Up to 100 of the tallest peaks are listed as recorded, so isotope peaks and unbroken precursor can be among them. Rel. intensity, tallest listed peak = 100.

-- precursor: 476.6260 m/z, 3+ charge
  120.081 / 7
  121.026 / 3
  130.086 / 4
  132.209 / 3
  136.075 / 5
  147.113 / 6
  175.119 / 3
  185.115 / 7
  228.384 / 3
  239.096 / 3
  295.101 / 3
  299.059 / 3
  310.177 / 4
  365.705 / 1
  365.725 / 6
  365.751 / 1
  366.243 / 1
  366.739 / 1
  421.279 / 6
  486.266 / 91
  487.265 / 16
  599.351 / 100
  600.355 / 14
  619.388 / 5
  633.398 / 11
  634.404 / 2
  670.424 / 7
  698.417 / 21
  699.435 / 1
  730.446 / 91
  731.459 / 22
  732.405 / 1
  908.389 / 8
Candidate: RITDLVPPLLYK
Est. probability: 99%
Close rivals: none
Mods: none
Chemical formula: C68H114N16O17
Matched intensity: 84%
Source protein: Dynein axonemal heavy chain 7 (Dhc36C, A0A6H2EJG3)
Location: 178-189
Measured neutral mass: 1426.856 Da
Order not shown by the fragments: R1-D4, P8-L10
Annotated peaks: 130.086 [y1-NH3], 136.075 [imm Y], 147.113 [y1], 310.177 [y2], 365.725 [y6++], 421.279 [internal PPLL], 486.266 [b4], 487.265 [b4 13C], 599.351 [b5], 600.355 [b5 13C], 633.398 [y5], 634.404 [y5 13C], 670.424 [a6], 698.417 [b6], 730.446 [y6]

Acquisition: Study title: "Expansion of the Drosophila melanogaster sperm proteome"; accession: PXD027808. The sample was taken from Drosophila melanogaster. Proteomic analysis of sperm isolated from seminal vesicles of Drosophila melanogaster males to expand the sperm proteome. Sperm came from 7-day-old virgin and mated males, about 300 males pooled per replicate, with two biological replicates per condition planned. Sample details: strain: w1118; material: sperm from seminal vesicles; time: 7 days old; medium: cornmeal medium. Protease used: trypsin. Instrument used: Q Exactive.